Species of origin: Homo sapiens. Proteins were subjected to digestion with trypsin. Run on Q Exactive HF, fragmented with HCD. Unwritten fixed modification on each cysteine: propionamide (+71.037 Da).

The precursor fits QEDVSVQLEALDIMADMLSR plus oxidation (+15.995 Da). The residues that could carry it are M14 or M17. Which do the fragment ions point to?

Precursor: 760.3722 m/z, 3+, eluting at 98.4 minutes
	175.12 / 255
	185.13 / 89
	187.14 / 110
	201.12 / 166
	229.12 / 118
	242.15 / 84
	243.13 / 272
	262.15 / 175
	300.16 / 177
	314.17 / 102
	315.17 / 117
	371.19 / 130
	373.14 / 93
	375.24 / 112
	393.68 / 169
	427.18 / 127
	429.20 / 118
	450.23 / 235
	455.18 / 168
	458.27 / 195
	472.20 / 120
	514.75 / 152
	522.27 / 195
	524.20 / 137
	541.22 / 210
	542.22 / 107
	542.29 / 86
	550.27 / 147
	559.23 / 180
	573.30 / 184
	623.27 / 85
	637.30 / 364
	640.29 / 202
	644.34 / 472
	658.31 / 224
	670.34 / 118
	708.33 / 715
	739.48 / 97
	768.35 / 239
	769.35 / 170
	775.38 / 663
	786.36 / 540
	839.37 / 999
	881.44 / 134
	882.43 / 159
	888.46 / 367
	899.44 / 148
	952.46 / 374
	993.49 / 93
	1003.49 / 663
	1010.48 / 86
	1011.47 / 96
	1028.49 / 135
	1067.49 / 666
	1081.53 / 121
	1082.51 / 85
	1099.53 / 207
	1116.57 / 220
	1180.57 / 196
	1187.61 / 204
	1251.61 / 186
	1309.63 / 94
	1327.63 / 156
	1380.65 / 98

The modification must be on M17, not on M14, to fit y4 at 522.27, y5 at 637.30 and y6 at 708.33. It sits on M17: QEDVSVQLEALDIMADM[Oxidation]LSR.

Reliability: 99%
Peaks accounted for:
175.12  y1
185.13  int. AL
201.12  int. LS
229.12  int. LD
242.15  int. QL
243.13  int. LE
262.15  y2
300.16  int. ALD
314.17  int. LEA
315.17  int. SVQ
371.19  int. QLE
373.14  b3
375.24  y3
429.20  int. EALD
455.18  b4-NH3
458.27  y4-CH4SO
472.20  b4
522.27  y4
541.22  b5-H2O
559.23  b5
573.30  y5-CH4SO
637.30  y5
640.29  b6-H2O
644.34  y6-CH4SO
658.31  b6
708.33  y6
768.35  b7-H2O
775.38  y7-CH4SO
786.36  b7
839.37  y7
881.44  b8-H2O
882.43  b8-NH3
888.46  y8-CH4SO
899.44  b8
952.46  y8
1003.49  y9-CH4SO
1010.48  b9-H2O
1011.47  b9-NH3
1028.49  b9
1067.49  y9
1099.53  b10
1116.57  y10-CH4SO
1180.57  y10
1187.61  y11-CH4SO
1251.61  y11
1309.63  b12-H2O
1327.63  b12
1380.65  y12